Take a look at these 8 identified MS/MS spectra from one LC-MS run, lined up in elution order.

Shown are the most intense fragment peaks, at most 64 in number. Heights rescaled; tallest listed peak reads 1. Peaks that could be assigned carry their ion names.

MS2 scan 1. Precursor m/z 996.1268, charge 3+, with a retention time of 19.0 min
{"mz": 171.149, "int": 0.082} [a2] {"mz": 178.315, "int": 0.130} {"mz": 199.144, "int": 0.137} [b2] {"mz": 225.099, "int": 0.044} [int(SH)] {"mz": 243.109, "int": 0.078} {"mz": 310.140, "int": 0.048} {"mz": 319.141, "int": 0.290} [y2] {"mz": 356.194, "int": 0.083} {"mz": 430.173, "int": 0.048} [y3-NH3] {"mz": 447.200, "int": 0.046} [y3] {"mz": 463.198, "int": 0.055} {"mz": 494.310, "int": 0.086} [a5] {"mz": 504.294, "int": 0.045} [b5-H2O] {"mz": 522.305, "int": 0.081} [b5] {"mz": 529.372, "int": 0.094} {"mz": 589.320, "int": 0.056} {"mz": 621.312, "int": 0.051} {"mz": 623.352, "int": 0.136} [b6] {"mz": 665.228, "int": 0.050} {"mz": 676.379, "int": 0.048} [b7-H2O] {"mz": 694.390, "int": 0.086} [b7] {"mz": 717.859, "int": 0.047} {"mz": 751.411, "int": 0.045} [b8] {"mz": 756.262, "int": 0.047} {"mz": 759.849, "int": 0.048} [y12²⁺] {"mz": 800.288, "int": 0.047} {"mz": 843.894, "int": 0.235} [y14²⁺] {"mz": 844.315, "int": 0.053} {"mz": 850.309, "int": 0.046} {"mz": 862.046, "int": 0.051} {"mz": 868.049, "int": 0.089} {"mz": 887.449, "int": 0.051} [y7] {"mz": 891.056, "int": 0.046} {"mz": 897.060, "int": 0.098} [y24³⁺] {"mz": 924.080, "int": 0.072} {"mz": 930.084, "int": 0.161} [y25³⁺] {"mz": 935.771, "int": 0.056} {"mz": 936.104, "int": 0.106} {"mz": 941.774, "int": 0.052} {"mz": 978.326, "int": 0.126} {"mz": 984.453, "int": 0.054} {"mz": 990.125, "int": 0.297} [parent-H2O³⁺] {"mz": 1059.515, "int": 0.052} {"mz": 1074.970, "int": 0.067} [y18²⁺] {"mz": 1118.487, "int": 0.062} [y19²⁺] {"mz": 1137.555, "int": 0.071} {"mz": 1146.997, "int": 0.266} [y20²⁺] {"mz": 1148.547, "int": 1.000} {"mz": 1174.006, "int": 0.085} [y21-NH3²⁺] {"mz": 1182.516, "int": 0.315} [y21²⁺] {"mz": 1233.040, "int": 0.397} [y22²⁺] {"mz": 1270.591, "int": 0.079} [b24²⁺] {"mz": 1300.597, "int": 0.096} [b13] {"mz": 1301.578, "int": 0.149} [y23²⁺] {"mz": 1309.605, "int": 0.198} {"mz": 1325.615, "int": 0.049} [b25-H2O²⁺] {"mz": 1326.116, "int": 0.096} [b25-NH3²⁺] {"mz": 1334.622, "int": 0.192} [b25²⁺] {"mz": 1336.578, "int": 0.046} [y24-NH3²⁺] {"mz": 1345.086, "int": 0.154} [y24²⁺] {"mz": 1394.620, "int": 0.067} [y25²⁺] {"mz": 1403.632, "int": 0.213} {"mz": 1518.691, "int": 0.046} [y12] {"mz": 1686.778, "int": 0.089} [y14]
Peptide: VVVSHTAGSSC[+57.0215]NTPASC[+57.0215]QQQARNVQHY, 99%
Elemental formula: C121H192N42O43S2 | Theoretical neutral mass: 2985.3570 Da | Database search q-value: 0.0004 | Source protein: Peptidoglycan recognition protein 1 (PGLYRP1, O75594) | Protein positions: 57-83

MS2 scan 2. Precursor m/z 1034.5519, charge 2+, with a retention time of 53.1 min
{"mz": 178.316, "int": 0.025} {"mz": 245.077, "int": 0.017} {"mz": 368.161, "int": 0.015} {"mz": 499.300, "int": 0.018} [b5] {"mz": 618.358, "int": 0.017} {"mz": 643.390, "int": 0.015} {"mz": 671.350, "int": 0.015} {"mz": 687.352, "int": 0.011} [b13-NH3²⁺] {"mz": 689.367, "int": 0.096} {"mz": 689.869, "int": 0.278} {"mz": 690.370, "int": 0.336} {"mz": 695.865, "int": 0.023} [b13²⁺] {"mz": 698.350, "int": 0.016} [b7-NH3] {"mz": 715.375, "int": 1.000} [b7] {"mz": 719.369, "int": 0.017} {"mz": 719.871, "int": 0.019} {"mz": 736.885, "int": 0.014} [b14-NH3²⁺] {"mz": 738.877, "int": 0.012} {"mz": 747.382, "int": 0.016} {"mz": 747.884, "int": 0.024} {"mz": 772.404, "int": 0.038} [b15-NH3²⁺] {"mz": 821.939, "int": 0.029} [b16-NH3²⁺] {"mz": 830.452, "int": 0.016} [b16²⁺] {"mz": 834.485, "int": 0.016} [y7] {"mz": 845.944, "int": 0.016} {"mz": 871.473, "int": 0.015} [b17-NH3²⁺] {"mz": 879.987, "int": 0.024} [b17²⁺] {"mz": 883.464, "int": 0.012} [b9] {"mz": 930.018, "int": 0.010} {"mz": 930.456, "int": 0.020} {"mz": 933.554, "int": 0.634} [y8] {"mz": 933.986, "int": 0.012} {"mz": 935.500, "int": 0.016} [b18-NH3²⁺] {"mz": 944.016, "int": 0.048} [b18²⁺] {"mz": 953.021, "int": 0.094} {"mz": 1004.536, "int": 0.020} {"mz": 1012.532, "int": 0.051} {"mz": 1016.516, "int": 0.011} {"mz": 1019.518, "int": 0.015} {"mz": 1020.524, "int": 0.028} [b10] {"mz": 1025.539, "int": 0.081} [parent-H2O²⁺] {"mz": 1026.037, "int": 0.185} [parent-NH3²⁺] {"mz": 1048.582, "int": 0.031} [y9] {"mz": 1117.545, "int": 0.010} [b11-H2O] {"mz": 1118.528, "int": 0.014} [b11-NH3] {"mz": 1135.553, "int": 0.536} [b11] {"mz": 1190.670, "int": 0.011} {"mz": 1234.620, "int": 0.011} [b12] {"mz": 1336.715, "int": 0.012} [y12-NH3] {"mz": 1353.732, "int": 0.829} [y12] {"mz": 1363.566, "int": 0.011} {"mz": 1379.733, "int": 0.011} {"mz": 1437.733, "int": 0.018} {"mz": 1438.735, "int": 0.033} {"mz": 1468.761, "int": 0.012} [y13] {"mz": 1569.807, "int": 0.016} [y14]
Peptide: LTAGRTDPAHDVRVAVVQY, 99%
Elemental formula: C90H146N28O28 | Theoretical neutral mass: 2067.0861 Da | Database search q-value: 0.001 | Source protein: Collagen alpha-1(VI) chain (COL6A1, P12109) | Protein positions: 860-878

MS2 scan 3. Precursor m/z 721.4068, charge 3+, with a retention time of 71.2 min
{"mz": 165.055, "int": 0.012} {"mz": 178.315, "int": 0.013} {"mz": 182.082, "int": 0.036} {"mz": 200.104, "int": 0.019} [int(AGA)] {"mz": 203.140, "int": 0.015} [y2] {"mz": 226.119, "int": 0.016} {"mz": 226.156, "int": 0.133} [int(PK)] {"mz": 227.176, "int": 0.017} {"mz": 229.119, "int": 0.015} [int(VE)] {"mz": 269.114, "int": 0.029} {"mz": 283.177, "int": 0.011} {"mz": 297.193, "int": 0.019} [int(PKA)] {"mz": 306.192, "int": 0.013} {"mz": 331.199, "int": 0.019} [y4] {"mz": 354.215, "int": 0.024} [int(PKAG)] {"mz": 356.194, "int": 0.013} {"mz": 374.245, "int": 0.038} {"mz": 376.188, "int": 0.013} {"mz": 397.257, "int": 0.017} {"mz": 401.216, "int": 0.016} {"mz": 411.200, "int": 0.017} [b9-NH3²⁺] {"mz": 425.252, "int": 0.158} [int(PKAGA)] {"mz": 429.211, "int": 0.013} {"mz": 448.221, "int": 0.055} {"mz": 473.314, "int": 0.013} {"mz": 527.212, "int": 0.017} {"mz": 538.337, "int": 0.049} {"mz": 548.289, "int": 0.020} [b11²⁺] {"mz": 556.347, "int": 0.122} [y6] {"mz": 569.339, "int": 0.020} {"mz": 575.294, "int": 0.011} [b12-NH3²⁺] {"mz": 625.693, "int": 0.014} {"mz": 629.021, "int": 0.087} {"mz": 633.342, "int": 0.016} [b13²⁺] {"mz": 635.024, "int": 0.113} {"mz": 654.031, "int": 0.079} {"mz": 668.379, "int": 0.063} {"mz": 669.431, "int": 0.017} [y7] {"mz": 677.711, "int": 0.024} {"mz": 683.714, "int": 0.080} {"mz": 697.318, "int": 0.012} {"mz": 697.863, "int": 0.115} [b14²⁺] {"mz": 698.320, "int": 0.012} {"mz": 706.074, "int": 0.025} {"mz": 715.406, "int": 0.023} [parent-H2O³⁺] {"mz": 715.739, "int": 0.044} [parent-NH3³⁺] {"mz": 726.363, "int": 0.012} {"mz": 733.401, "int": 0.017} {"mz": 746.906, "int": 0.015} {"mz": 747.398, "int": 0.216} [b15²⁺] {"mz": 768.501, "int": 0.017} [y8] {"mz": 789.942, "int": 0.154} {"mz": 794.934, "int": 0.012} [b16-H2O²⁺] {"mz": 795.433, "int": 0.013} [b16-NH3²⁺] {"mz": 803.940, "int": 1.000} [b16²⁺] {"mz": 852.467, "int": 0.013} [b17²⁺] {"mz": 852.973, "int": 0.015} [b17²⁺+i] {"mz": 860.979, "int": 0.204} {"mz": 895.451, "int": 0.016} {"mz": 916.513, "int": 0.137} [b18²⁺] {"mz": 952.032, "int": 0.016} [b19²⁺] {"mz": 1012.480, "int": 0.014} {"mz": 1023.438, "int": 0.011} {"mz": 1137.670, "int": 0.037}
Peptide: [-17.0265]-QVRANSAGATRAVEVLPKAGAL, 90%
Elemental formula: C93H160N30O29 | Theoretical neutral mass: 2161.1967 Da | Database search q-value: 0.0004 | Source protein: Gelsolin (GSN, P06396) | Protein positions: 567-588

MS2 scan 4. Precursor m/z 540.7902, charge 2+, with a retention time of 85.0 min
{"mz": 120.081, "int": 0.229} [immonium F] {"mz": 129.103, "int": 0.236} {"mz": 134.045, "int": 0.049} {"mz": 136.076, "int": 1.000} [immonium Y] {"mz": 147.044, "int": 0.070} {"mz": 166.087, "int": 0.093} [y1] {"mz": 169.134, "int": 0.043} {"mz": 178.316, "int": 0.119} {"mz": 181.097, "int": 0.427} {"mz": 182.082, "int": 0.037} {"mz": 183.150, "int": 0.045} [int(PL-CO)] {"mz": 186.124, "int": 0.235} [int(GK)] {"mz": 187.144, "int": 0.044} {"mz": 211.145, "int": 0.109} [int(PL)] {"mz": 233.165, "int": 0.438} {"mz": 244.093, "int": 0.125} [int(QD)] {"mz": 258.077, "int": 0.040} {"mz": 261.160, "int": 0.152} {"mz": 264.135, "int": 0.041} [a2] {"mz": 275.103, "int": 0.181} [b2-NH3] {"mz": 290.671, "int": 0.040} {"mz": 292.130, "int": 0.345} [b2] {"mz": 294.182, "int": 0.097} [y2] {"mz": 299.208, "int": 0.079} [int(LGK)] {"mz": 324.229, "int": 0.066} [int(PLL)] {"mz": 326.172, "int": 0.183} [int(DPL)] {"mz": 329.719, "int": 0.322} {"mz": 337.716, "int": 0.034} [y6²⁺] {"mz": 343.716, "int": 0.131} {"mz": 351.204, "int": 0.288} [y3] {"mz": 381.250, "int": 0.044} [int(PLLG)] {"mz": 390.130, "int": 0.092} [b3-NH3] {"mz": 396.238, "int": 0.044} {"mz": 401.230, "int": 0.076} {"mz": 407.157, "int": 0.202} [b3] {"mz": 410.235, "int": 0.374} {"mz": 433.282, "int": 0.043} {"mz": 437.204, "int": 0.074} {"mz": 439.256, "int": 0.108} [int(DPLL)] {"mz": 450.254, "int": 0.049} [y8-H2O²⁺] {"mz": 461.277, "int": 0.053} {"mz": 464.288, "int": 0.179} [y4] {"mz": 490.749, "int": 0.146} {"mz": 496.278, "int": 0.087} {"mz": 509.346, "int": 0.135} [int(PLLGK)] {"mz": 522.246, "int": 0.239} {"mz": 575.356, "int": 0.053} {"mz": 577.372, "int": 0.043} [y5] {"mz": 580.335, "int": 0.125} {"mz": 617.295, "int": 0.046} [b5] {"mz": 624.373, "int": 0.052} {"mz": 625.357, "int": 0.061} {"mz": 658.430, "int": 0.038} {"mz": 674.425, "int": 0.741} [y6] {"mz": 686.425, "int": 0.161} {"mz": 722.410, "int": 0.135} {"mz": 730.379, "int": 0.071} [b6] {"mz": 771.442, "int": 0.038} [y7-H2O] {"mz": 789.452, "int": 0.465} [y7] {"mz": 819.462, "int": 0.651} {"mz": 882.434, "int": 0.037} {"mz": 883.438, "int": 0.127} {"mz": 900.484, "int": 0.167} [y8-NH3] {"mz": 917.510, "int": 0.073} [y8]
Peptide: YQDPLLGKF, 99%
Elemental formula: C52H77N11O14 | Theoretical neutral mass: 1079.5651 Da | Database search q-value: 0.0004 | Source protein: Cubilin (CUBN, O60494) | Protein positions: 656-664

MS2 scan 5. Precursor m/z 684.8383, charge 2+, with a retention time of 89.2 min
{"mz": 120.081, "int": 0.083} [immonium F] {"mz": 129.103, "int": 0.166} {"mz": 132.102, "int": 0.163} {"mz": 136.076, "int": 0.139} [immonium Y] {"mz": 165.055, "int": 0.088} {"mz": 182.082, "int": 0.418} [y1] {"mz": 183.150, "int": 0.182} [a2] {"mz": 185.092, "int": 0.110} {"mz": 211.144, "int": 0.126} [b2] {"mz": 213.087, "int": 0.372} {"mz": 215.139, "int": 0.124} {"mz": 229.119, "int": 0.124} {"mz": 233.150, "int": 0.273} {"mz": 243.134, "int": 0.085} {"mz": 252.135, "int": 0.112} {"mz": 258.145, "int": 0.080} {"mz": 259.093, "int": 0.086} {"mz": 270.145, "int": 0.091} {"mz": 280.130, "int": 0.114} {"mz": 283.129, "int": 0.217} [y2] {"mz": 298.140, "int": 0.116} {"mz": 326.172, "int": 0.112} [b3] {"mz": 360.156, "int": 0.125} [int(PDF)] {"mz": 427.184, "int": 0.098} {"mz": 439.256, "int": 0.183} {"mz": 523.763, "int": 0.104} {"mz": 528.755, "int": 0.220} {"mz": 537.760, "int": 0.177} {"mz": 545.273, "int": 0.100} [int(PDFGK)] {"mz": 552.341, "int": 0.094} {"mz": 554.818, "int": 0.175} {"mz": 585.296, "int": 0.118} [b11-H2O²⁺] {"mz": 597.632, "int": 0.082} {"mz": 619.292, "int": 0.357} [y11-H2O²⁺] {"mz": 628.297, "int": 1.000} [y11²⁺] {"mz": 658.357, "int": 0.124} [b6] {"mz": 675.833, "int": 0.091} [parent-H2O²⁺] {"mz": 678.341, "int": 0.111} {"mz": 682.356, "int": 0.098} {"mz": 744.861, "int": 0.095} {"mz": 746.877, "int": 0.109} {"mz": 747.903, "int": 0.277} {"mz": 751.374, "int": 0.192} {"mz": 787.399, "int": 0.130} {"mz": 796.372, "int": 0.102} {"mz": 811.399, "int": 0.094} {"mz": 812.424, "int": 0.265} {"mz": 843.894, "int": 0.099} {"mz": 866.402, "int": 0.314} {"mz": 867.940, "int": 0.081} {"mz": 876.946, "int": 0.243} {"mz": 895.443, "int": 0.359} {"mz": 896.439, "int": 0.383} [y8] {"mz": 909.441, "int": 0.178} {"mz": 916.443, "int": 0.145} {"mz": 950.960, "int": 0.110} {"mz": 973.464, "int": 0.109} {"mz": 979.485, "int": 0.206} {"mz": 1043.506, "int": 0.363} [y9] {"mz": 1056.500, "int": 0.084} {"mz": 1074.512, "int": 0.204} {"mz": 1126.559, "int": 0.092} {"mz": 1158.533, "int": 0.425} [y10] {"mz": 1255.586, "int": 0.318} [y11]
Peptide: IPDFGKLEEGTY, 99%
Elemental formula: C63H93N13O21 | Theoretical neutral mass: 1367.6609 Da | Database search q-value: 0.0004 | Source protein: Immunoglobulin superfamily containing leucine-rich repeat protein (ISLR, O14498) | Protein positions: 314-325
Another precursor seems to contribute: VGTMLDGGDLSRF, 2+, precursor 684.34. Ions: b3 258.145, y7 751.374, y8 866.402, y9 979.485

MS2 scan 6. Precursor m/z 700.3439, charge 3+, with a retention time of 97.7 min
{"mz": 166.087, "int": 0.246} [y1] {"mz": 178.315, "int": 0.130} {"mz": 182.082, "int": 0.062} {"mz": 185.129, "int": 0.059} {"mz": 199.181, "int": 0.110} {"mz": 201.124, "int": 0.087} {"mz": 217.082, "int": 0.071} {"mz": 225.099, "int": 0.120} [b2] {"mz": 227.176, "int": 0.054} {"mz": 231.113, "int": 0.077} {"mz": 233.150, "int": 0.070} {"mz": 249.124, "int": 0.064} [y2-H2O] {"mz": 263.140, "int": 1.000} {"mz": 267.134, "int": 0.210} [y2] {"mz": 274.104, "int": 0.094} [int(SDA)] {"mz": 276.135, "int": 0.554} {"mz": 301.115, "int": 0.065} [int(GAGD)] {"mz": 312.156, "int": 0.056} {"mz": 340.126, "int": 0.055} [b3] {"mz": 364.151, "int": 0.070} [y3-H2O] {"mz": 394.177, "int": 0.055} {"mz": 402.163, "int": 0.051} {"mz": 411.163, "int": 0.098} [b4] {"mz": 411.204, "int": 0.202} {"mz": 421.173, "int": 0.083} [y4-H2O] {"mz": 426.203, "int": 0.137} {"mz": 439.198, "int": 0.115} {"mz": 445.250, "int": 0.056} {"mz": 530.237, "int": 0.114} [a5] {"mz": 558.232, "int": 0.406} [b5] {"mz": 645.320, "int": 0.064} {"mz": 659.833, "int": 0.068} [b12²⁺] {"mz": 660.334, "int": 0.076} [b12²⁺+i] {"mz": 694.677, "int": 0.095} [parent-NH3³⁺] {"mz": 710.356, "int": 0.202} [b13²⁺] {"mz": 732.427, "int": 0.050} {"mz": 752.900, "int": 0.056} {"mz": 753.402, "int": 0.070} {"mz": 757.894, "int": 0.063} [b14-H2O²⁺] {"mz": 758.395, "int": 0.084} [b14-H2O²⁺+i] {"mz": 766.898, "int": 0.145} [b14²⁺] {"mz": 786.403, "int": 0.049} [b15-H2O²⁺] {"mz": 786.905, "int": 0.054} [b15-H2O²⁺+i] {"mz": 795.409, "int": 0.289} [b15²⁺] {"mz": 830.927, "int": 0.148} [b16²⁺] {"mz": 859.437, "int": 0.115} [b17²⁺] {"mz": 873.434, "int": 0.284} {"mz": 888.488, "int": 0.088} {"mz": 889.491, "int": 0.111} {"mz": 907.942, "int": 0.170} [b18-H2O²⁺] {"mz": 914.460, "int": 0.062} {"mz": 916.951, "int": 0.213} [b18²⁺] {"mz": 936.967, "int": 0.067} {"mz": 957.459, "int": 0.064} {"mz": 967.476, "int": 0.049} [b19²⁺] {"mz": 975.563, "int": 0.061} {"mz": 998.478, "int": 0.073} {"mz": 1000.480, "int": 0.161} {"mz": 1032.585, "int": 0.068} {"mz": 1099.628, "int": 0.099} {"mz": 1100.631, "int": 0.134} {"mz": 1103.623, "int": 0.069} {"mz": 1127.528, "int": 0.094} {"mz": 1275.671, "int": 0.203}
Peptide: HSDAFPPPRVVDTLGAGDTF, 99%
Elemental formula: C94H139N25O30 | Theoretical neutral mass: 2098.0120 Da | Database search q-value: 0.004 | Source protein: Ketohexokinase (KHK, P50053) | Protein positions: 241-260

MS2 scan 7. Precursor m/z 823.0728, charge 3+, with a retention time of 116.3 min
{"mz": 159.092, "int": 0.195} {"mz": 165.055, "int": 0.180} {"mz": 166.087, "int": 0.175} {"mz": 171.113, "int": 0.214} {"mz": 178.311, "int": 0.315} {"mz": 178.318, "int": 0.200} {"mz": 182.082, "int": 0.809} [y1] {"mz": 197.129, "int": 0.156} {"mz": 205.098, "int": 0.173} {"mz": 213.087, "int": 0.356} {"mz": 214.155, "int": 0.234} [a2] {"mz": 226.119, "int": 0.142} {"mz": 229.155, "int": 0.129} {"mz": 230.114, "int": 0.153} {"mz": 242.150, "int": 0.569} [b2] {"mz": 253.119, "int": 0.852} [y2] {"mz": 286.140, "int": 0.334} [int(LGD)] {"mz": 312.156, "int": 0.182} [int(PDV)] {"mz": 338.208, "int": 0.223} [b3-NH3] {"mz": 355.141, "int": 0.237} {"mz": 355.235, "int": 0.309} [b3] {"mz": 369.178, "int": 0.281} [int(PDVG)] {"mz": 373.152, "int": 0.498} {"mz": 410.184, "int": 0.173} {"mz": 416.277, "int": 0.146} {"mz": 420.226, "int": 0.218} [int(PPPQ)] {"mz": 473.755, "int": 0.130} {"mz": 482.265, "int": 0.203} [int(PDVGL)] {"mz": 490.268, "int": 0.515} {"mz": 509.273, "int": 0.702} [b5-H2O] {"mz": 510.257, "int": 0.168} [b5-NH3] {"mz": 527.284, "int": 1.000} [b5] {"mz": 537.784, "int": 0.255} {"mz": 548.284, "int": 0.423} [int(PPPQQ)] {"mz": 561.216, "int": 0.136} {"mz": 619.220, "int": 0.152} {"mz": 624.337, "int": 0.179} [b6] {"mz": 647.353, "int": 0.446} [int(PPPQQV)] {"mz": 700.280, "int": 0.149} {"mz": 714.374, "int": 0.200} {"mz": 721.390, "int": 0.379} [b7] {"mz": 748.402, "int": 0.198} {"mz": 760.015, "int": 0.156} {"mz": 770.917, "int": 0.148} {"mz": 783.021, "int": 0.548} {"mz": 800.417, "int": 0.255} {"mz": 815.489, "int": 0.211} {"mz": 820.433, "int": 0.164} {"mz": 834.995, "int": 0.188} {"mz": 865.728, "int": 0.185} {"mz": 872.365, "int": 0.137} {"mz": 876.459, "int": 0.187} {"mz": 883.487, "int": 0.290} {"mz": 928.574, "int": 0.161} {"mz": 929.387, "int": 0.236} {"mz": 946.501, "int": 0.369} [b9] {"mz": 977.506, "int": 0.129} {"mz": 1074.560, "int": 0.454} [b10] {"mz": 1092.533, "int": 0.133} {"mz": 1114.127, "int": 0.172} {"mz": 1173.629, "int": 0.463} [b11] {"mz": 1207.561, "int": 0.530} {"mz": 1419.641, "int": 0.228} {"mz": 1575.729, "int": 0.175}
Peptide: QLLGDPPPQQVTQTDDPDVGLAY, 90%
Elemental formula: C108H167N27O39 | Theoretical neutral mass: 2466.1914 Da | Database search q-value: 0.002 | Source protein: Collagen alpha-1(XVIII) chain (COL18A1, P39060) | Protein positions: 461-483

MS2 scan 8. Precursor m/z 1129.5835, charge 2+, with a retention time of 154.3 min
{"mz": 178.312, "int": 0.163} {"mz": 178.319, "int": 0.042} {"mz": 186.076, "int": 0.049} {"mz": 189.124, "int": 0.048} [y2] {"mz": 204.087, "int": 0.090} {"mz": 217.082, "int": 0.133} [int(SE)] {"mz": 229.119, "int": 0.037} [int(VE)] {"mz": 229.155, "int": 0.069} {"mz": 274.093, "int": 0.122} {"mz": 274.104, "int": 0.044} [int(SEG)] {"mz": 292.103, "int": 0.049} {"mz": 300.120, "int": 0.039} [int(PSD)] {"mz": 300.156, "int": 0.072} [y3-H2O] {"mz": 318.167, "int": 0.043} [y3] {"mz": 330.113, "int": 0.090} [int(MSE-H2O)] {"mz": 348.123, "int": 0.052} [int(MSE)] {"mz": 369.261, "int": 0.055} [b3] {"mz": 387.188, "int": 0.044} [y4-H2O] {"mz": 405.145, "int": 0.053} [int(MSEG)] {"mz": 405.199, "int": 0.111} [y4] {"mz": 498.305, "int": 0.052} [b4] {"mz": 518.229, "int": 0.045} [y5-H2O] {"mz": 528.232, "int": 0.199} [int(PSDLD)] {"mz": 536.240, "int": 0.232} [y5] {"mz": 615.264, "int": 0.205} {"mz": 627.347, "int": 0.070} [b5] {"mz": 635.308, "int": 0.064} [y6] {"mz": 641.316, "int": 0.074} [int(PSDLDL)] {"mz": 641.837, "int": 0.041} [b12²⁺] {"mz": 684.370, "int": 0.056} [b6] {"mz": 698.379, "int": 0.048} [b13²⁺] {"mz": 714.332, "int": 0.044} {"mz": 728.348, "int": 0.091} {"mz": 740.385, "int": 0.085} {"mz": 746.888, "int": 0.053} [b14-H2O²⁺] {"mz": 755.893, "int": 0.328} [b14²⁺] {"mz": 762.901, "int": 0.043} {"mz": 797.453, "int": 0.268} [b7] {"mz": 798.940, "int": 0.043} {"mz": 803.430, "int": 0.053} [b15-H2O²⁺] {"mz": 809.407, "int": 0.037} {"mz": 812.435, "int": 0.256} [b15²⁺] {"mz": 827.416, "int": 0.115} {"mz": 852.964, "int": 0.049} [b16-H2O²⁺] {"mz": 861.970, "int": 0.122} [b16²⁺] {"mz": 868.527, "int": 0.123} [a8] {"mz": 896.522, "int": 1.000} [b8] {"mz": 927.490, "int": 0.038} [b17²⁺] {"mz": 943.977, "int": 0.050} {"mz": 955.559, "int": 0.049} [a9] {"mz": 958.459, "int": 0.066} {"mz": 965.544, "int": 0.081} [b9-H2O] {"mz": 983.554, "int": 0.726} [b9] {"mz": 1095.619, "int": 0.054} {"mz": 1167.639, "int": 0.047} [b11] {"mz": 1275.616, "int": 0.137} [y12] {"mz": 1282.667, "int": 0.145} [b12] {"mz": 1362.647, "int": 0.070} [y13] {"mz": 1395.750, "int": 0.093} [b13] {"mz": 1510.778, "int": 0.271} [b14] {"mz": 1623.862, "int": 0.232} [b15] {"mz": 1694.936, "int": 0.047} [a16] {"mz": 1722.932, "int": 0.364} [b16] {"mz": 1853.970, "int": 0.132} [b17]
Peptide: RLVEEGIVSPSDLDLVMSEGL, 99%
Elemental formula: C97H164N24O35S | Theoretical neutral mass: 2257.1512 Da | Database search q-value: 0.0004 | Source protein: Lambda-crystallin homolog (CRYL1, Q9Y2S2) | Protein positions: 208-228

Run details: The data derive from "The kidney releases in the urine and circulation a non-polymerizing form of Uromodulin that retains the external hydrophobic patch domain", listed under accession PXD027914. Material from Homo sapiens was analysed. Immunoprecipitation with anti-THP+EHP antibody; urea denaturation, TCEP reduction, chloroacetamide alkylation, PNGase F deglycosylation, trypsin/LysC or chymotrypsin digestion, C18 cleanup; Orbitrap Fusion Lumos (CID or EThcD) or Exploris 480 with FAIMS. Sample details: method: Orbitrap Fusion Lumos, chymotrypsin digest, EThcD. Proteins were subjected to digestion with chymotrypsin. Ions fragmented via HCD.